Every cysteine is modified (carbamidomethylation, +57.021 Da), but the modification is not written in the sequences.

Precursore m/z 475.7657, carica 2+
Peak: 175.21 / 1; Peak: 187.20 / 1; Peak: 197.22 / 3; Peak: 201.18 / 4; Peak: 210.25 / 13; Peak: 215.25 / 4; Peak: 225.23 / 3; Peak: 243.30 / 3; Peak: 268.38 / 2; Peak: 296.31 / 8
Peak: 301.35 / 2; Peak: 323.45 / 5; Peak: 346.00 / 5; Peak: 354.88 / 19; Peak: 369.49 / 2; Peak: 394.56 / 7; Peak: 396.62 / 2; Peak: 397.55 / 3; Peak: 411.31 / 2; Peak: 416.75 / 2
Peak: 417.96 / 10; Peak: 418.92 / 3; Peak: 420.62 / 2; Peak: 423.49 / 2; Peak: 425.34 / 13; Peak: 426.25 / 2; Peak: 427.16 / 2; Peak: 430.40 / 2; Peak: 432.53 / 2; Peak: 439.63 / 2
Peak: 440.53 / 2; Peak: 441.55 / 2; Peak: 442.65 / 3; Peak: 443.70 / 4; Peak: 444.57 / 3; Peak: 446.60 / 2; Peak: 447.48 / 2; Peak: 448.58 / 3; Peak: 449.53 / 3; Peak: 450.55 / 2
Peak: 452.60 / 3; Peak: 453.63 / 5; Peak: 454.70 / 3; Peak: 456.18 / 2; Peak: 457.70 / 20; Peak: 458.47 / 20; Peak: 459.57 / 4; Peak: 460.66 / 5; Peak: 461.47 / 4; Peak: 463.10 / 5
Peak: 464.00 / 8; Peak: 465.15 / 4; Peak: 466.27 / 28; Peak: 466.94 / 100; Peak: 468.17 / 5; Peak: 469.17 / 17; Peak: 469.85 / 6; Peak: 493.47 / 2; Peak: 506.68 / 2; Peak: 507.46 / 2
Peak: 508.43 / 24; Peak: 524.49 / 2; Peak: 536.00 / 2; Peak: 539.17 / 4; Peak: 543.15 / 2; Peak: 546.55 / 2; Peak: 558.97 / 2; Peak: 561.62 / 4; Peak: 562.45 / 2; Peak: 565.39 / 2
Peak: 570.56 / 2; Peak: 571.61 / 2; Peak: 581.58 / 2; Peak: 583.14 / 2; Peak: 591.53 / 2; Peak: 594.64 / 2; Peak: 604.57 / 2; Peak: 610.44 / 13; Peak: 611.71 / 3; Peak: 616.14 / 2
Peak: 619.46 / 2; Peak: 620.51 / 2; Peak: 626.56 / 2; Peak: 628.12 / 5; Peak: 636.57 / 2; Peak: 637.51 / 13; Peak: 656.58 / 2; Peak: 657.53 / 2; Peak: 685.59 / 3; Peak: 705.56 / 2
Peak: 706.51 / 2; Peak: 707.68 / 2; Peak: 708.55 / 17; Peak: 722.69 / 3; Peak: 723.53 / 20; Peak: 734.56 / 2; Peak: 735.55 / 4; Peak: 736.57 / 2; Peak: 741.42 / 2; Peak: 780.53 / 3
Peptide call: EIAENALGK(+6)
Confidence in the match: almost certain
Other candidates: none
Mods: a heavy SILAC label on K9; Molecular formula: C34[13C]6H69N11O15; Matched intensity: 46%; Taxon: Homo sapiens; Stretches of unproven order: E1-I2, N5-A6, G8-K9
Matched peaks: 210.25: y2+ +GK(+6), 323.45: y3+ +L, 508.43: y5+ +NA, 637.51: y6+ +E, 708.55: y7+ +A, 354.88: y7++, 243.30: b2+ +EI, 620.51: y6-NH3+, 225.23: b2-H2O+, 296.31: b3-H2O+, 425.34: b4-H2O+, 610.44: b6-H2O+, 723.53: b7-H2O+, 780.53: b8-H2O+, 215.25: a2+, 466.94: precursor-H2O++, 426.25: b4-H2O+ M+1

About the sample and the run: Derived from Homo sapiens. The sample: strain: HCT116; material: cells; treatment: anti-FLAG immunoprecipitation (iChIP of p16INK4A locus). Digestion enzyme: trypsin. Instrument used: LTQ Orbitrap Velos. Fragmentation used: CID. MS2 resolution: low (0.5 m/z tolerance).